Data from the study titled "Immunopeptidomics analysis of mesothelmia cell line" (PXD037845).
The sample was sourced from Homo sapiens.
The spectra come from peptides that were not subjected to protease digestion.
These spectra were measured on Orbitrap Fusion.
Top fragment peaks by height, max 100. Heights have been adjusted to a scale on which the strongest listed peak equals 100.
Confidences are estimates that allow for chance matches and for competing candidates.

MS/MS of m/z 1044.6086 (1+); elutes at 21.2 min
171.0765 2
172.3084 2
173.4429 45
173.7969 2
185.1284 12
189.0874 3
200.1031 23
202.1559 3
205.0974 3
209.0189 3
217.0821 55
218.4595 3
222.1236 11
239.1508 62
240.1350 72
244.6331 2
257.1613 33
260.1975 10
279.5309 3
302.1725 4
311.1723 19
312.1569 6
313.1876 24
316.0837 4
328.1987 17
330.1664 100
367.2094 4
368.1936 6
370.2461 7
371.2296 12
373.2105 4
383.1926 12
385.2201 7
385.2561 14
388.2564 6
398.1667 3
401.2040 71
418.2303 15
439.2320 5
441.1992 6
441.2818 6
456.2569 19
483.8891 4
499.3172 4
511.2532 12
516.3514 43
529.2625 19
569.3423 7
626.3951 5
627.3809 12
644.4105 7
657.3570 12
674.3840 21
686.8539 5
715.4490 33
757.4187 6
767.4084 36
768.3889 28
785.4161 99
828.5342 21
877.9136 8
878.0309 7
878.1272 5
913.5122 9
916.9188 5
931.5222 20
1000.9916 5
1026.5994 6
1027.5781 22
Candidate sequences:
1. SEIAQKQKL (high, 99%)
Modifications: none; Elemental formula: C45H81N13O15; Mass error: +3.7 ppm; Share of listed intensity explained: 67%; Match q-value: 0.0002; Protein match: Alpha-parvin (PARVA, Q9NVD7); Position in protein: 149-157; Precursor neutral mass: 1043.601 Da
Interpreted peaks: [(185.1284, "internal-IA"), (189.0874, "a2"), (200.1031, "internal-AQ"), (217.0821, "b2"), (257.1613, "internal-QK"), (260.1975, "y2"), (302.1725, "a3"), (313.1876, "internal-IAQ"), (328.1987, "internal-AQK"), (330.1664, "b3"), (370.2461, "y3-H2O"), (373.2105, "a4"), (383.1926, "b4-H2O"), (385.2201, "internal-QKQ"), (385.2561, "internal-KQK"), (388.2564, "y3"), (401.2040, "b4"), (441.2818, "internal-IAQK"), (456.2569, "internal-AQKQ"), (511.2532, "b5-H2O"), (516.3514, "y4"), (529.2625, "b5"), (627.3809, "y5-NH3"), (644.4105, "y5"), (657.3570, "b6"), (715.4490, "y6"), (757.4187, "a7"), (767.4084, "b7-H2O"), (768.3889, "b7-NH3"), (785.4161, "b7"), (828.5342, "y7"), (913.5122, "b8"), (1026.5994, "precursor-H2O"), (1027.5781, "precursor-NH3")]